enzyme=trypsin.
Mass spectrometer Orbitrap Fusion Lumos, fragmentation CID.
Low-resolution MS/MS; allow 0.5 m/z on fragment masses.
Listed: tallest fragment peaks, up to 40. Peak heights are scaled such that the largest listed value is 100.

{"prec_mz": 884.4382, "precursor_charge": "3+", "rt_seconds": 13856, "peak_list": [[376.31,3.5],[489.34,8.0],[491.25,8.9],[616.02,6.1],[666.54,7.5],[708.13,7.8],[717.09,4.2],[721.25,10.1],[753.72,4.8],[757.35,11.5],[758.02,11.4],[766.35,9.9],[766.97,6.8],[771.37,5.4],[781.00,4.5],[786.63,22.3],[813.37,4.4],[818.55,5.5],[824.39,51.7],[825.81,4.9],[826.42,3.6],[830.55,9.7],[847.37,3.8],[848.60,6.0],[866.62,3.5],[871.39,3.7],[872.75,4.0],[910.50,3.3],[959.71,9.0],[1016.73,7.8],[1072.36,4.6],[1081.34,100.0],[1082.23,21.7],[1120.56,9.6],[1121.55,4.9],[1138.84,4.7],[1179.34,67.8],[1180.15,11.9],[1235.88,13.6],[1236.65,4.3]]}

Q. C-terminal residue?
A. That is tyrosine (Y).

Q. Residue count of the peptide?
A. Its length is 20 residues.

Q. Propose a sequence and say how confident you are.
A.
* [+229.1629]-IFHDLDM[+15.9949]LTTVQEENEPVIY | 0.98

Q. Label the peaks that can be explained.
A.
376.31,y_3-H2O
491.25,y_4
616.02,b_8²⁺
666.54,b_9²⁺
717.09,b_10²⁺
757.35,b_11-H2O²⁺
766.35,b_11²⁺
830.55,b_12²⁺
959.71,b_14²⁺
1016.73,b_15²⁺
1081.34,b_16²⁺ or y_18²⁺
1120.56,y_9
1121.55,y_9+i
1179.34,b_18²⁺
1235.88,b_19²⁺